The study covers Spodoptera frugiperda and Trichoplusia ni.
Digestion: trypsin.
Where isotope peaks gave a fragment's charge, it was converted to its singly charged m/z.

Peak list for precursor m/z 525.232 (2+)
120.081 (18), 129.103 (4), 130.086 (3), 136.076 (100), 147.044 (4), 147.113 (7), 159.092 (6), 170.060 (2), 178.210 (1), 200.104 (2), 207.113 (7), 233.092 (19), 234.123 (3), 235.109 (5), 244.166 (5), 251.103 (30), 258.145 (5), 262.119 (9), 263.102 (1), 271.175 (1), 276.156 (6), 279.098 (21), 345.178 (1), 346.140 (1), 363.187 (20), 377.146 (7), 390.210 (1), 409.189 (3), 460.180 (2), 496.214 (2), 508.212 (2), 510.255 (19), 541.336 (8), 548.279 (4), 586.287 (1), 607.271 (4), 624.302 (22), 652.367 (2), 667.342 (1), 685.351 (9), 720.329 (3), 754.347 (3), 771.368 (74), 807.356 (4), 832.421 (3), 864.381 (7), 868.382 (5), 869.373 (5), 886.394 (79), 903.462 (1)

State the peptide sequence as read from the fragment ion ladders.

Precursor: m/z 525.232; charge: 2+; neutral mass: 1048.449 Da.

y series | from C-terminus | start H2O + H+ (19.018):
y1 147.113: +128.095 = K
y2 276.156: +129.043 = E
y3 363.187: +87.031 = S
y4 510.255: +147.068 = F
y5 624.302: +114.047 = N
y6 771.368: +147.066 = F
y7 886.394: +115.026 = D
Mass difference, last y ion to MH+: 163.06 = Y

The peptide assignment is YDFNFSEK, for which the calculated mass is 1048.450 Da.

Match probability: 99%
Fragment annotation: 147.113 = y1 +K, 276.156 = y2 +E, 363.187 = y3 +S, 510.255 = y4 +F, 624.302 = y5 +N, 771.368 = y6 +F, 886.394 = y7 +D, 279.098 = b2 +YD, 129.103 = y1-H2O, 130.086 = y1-NH3, 258.145 = y2-H2O, 345.178 = y3-H2O, 607.271 = y5-NH3, 754.347 = y6-NH3, 868.382 = y7-H2O, 869.373 = y7-NH3, 251.103 = a2, 207.113 = FS-CO internal, 234.123 = FN-CO internal, 235.109 = FS internal, 262.119 = FN internal, 263.102 = DF internal, 377.146 = DFN internal, 409.189 = FNF internal, 120.081 = immonium F, 136.076 = immonium Y